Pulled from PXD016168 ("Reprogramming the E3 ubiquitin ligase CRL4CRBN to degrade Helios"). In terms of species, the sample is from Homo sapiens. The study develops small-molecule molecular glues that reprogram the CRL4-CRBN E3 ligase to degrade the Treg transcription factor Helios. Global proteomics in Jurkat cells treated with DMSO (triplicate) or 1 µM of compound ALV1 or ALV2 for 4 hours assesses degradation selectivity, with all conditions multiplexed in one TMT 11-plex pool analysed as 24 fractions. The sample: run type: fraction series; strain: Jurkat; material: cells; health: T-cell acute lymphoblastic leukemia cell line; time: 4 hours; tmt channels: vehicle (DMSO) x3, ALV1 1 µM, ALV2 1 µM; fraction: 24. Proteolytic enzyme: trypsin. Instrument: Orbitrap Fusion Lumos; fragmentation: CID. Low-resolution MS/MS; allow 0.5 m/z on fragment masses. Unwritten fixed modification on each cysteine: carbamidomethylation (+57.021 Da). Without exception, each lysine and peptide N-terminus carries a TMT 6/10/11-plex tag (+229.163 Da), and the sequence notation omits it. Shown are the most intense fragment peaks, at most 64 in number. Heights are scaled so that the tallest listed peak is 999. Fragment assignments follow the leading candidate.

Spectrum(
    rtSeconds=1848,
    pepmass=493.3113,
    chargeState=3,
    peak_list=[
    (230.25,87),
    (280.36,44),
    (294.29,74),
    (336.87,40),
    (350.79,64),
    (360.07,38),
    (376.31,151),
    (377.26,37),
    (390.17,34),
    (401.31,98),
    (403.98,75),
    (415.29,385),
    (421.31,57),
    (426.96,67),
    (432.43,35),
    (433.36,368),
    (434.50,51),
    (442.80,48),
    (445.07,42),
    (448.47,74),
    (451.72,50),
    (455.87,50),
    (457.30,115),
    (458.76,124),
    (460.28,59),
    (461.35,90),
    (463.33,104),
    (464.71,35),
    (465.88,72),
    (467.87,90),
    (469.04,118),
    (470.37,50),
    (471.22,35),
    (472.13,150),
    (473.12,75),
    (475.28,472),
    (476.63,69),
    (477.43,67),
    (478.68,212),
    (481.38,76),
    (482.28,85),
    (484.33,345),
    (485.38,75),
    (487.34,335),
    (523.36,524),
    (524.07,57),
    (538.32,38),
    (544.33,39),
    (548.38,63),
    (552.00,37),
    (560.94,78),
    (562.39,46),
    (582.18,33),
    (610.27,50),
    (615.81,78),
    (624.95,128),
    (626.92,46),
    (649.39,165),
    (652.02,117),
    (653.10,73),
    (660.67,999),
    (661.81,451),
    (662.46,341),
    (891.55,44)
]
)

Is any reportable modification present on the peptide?
No, none.

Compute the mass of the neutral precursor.
Using (m/z − 1.00728) × 3, the mass is 1476.912 Da.

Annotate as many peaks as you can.
376.31 y1
433.36 y2
548.38 y3
649.39 y4
891.55 y6
465.88 b4^2
523.36 b5^2
552.00 b6^2
415.29 y2-18 or b3^2
487.34 prec-18^3
377.26 y1 isotope
434.50 y2 isotope

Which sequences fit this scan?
{"KLETDGK": 0.99}

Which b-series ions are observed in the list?
b4, b5 and b6.

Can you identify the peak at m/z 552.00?
m/z 552.00: b6^2, the first 6 residues (KLETDG), charge 2+.

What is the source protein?
Protein SPT2 homolog (SPTY2D1, Q68D10), residues 216 to 222.

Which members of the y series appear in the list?
y1, y2, y3, y4 and y6.